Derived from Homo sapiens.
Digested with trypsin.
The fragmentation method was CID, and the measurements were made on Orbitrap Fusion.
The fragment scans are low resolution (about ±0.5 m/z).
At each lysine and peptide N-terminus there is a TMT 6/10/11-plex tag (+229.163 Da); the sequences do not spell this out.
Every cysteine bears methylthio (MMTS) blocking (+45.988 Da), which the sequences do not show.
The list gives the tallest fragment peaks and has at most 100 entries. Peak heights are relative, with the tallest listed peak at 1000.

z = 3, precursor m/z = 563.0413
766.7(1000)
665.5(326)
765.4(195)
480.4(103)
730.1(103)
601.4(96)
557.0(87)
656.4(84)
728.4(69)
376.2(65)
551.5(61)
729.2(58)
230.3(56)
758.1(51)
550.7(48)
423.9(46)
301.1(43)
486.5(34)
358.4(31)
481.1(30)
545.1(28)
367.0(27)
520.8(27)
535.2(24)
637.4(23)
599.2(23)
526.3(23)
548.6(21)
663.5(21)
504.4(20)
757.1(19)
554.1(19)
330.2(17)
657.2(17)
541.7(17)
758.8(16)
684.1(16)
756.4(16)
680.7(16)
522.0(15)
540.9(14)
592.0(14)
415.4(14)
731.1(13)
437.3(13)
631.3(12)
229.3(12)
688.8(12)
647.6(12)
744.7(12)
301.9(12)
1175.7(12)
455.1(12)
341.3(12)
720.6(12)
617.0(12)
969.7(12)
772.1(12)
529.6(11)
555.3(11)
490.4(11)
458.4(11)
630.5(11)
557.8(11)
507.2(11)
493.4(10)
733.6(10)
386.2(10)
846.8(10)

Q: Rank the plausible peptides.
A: QGALELIKK [very strong, 99%]

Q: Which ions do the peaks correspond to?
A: y1 at 376.2, y3^2 at 423.9, y4^2 at 480.4, y5^2 at 545.1, y6^2 at 601.4, y7^2 at 637.4, y8^2 at 665.5, b3 at 486.5, b5 at 728.4, b8^2 or y8-H2O^2 at 656.4, parent-H2O^3 at 557.0

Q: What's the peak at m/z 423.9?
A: m/z 423.9: y3^2, the last 3 residues (IKK), charge 2+.

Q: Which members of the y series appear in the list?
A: y1, y3, y4, y5, y6, y7 and y8.

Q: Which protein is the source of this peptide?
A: Complement C3 (C3, P01024), residues 1043 to 1051.

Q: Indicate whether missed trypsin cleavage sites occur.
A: Missed sites: 1, after K8.